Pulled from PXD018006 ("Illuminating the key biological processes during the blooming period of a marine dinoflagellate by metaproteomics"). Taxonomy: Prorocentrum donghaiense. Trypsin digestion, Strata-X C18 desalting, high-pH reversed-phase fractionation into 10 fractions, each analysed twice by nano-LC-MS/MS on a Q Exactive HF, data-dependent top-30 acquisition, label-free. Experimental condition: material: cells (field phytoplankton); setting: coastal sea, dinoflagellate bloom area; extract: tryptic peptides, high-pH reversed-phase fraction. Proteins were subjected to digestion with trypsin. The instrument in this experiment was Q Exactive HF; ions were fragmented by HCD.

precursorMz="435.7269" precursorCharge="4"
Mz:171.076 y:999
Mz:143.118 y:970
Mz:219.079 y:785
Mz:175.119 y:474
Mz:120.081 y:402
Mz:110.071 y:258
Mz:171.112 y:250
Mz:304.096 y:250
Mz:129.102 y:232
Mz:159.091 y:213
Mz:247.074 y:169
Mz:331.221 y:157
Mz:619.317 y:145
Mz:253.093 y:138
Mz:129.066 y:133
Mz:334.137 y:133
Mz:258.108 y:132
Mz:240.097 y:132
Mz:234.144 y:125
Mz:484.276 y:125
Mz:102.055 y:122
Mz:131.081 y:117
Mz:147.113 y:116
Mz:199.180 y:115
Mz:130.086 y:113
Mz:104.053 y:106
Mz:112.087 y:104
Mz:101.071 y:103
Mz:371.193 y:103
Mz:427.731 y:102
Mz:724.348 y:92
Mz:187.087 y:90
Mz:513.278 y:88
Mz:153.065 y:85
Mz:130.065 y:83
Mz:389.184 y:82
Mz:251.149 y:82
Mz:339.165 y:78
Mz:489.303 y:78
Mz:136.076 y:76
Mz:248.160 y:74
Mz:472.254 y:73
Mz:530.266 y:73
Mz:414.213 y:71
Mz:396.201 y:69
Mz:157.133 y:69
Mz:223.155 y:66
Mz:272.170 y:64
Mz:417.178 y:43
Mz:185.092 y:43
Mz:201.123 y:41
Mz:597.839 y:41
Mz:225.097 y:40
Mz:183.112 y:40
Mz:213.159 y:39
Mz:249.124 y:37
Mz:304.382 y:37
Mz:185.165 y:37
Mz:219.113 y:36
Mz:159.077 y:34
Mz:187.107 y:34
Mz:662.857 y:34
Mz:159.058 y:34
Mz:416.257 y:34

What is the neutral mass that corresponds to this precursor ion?
Applying (m/z − 1.00728) × 4 yields 1738.878 Da.

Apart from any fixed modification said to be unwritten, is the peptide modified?
No modifications to list.

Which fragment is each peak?
175.119 is y1 +R, 331.221 is y2 +R, 371.193 is y6 2+, 427.731 is y7 2+ +I, 484.276 is y8 2+ +L, 597.839 is y10 2+ +QV, 247.074 is b2 +DM, 304.096 is b3 +G, 417.178 is b4 +I, 530.266 is y4-NH3, 724.348 is y6-NH3, 219.079 is a2, 389.184 is a4, 101.071 is imm(Q), 102.055 is imm(E), 104.053 is imm(M), 110.071 is imm(H), 112.087 is imm(R-NH3)

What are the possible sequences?
DMGIEQVLIGHSERR
Confidence: 0.99
Not ruled out: n/a

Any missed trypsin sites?
The number of missed sites is 1: after R14.

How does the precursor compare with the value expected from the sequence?
The m/z should be 435.7269 in theory, so the error is 0.0 ppm.